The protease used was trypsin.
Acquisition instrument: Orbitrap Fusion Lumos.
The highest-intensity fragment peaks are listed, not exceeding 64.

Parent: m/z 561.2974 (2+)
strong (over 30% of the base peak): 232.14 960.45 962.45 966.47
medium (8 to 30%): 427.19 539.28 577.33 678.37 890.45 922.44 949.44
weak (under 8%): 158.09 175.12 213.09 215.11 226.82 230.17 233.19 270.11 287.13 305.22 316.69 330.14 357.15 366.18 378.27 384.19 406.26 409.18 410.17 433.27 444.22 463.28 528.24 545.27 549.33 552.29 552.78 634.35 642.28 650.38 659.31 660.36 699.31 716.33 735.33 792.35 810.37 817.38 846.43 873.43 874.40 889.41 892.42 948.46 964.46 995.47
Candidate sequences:
* [TMTpro]-TGNTPDGR [99%]
Formula: C39[13C]7H77N13[15N]2O17
Error: +0.5 ppm
Explained intensity: 45%
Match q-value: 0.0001
Neutral mass: 1120.580 Da
Peaks accounted for:
175.12 y1
232.14 y2
444.22 y4
545.27 y5
659.31 y6
716.33 y7
406.26 b1
463.28 b2
577.33 b3
678.37 b4
890.45 b6
158.09 y1-NH3
215.11 y2-NH3
330.14 y3-NH3
427.19 y4-NH3
528.24 y5-NH3
642.28 y6-NH3
699.31 y7-NH3
660.36 b4-H2O
873.43 b6-NH3
378.27 a1
549.33 a3
650.38 a4
552.29 p-H2O 2+
552.78 p-NH3 2+
213.09 PD internal
270.11 PDG internal
305.22 cleaved tag